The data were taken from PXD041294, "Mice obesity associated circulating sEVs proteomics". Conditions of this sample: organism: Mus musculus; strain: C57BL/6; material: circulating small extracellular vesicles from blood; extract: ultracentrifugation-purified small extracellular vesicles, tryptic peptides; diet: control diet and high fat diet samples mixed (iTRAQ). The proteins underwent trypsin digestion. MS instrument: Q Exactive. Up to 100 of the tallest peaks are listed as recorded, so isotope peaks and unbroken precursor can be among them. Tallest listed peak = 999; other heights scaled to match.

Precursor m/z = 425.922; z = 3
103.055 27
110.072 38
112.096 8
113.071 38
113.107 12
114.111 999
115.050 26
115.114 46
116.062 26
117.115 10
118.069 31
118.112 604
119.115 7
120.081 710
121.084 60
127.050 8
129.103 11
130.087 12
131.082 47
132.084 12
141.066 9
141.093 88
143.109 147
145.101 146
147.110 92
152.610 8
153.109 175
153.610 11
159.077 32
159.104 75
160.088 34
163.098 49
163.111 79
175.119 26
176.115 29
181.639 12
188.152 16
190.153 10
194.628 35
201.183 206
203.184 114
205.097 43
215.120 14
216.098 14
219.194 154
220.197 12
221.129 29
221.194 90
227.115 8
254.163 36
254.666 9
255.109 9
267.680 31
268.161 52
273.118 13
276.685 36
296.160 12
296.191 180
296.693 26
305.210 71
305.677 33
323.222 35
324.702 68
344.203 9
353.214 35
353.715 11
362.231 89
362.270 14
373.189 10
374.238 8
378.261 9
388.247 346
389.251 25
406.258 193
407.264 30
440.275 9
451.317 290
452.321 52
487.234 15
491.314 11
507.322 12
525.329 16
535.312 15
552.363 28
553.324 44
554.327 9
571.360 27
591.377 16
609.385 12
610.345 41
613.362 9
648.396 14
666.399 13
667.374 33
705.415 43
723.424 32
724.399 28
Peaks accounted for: 451.317 (y1) | 552.363 (y2) | 276.685 (y2^2) | 609.385 (y3) | 666.399 (y4) | 723.424 (y5) | 406.258 (b1) | 553.324 (b2) | 610.345 (b3) | 667.374 (b4) | 724.399 (b5) | 267.680 (y2-18^2) | 591.377 (y3-18) | 296.191 (y3-18^2) | 648.396 (y4-18) | 324.702 (y4-18^2) | 705.415 (y5-18) | 353.214 (y5-18^2) | 535.312 (b2-18) | 378.261 (a1) | 525.329 (a2) | 216.098 (int GGT) | 273.118 (int GGGT) | 305.210 (whole tag) | 113.107 (tag reporter) | 114.111 (tag reporter) | 115.114 (tag reporter) | 117.115 (tag reporter) | 118.112 (tag reporter) | 119.115 (tag reporter) | 296.693 (y3-18^2 isotope) | 353.715 (y5-18^2 isotope) | 407.264 (b1 isotope) | 452.321 (y1 isotope) | 554.327 (b2 isotope)
Call: (itraq8)-TFGGGTK(itraq8) (prob. 99%)
Formula: C43[13C]14H94N14[15N]2O16
Bonds covered: 6 of 6
Order taken from the database: none